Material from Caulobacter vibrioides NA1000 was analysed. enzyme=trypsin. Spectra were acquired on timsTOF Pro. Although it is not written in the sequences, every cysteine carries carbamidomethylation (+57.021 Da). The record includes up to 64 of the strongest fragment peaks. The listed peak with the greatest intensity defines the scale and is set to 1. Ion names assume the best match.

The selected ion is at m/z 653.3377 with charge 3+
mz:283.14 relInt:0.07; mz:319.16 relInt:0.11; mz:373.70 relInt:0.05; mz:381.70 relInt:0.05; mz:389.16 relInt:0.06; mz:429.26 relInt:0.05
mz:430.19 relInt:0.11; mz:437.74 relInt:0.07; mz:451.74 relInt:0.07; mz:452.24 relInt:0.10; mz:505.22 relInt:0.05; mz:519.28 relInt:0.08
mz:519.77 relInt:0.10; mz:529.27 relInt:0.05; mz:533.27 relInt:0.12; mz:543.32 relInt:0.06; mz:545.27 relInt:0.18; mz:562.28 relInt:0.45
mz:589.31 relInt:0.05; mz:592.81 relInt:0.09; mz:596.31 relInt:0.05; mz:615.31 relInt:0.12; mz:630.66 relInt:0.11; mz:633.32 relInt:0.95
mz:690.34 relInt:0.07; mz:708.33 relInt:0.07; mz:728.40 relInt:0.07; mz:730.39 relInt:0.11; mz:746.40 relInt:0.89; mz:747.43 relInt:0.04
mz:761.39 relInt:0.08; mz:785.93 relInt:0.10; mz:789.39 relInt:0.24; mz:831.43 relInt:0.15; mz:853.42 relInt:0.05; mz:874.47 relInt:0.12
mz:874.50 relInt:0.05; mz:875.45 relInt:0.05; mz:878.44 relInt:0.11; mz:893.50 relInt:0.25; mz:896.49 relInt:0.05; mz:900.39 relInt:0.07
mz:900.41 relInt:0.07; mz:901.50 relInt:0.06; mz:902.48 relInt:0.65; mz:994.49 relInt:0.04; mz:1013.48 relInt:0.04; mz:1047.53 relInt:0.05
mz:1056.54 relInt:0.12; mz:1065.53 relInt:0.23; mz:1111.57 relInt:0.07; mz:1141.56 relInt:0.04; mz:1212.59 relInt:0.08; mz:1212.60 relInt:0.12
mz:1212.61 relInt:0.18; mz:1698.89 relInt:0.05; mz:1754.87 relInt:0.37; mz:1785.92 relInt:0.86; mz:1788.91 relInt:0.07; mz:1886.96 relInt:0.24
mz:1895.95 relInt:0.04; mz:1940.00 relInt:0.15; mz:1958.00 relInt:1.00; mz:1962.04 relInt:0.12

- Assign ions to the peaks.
  y3+ +DGK at 319.16, y5+ +DK at 562.28, y6+ +A at 633.32, y7+ +L at 746.40, y7++ at 373.70, y9+ +YF at 1056.54, y14+ at 1698.89, y15+ +S at 1785.92, y16+ +T at 1886.96, b4+ at 389.16, b5+ +R at 545.27, b7+ +PF at 789.39, b8+ +L at 902.48, b8++ at 451.74, b9+ +Y at 1065.53, b9++ at 533.27, b10+ +F at 1212.61, b15+ at 1754.87, y6-H2O+ at 615.31, y7-H2O+ at 728.40, y8-H2O+ at 875.45, y9-H2O++ at 519.77, b9-H2O+ at 1047.53, b12-NH3++ at 690.34, a7+ at 761.39, a8+ at 874.47, precursor+ at 1958.00, internal-ADKD at 430.19

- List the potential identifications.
  ATSERPFLYFLADKDGK [almost certain]